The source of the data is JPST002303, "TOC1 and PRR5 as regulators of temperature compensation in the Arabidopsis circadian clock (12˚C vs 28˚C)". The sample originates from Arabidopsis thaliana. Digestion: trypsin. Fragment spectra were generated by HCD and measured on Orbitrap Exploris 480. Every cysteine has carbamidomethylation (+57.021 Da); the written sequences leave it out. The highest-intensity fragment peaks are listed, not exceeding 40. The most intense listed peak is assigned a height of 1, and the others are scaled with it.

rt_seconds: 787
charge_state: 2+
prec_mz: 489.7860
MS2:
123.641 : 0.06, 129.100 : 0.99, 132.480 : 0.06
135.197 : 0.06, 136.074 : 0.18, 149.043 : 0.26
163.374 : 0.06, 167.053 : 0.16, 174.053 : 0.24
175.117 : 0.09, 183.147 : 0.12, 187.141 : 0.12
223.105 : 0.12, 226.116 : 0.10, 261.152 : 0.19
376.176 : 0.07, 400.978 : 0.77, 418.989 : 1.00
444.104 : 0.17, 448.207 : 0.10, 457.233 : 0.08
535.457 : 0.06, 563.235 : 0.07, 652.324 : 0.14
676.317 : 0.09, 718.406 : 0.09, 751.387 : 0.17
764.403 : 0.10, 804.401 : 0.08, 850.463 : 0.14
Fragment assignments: 129.100 [y1-H2O] | 136.074 [Imm-Y] | 261.152 [y2] | 376.176 [y3] | 652.324 [y5] | 718.406 [b6] | 751.387 [y6] | 850.463 [y7]
Candidates, best first:
  KVVYLDNK, 99%
Modifications: none | Formula: C45H75N11O13 | Theoretical neutral mass: 977.5546 Da | Mass error: +2.9 ppm | Bond coverage: 5 of 7 | Stretches of unproven order: Y4-L5, N7-K8